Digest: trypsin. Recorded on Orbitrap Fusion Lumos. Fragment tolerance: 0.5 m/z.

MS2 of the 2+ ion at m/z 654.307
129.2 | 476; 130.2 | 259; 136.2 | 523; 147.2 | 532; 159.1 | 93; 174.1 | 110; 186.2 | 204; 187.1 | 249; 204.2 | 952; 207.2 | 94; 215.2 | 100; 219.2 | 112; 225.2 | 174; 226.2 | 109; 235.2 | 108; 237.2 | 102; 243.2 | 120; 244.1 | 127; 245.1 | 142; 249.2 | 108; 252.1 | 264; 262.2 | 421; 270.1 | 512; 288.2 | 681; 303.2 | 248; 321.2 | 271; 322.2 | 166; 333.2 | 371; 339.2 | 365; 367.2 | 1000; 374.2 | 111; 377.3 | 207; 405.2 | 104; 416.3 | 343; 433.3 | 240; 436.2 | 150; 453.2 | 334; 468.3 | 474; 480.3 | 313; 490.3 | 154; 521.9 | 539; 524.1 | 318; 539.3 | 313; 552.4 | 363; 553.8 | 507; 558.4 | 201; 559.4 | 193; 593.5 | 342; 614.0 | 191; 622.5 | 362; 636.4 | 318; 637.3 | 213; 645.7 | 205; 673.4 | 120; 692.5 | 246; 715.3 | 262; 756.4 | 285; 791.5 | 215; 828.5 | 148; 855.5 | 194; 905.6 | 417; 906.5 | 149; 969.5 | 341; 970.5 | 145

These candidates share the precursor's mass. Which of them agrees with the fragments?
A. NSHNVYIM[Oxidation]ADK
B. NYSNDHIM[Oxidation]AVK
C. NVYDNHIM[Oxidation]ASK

A, i.e. NSHNVYIM[Oxidation]ADK.

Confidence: high
Interpreted peaks: y1 +K = 147.2, y2 +D = 262.2, y3 +A = 333.2, y4 +M[Oxidation] = 480.3, y5 +I = 593.5, y6 +Y = 756.4, y7 +V = 855.5, y8 +N = 969.5, y9++ +H = 553.8, b3 +NSH = 339.2, b4 +N = 453.2, b5 +V = 552.4, b6 +Y = 715.3, b7 +I = 828.5, y1-H2O = 129.2, y2-H2O = 244.1, b3-H2O = 321.2, b4-NH3 = 436.2, a2 = 174.1, imm Y = 136.2, y8 isotope = 970.5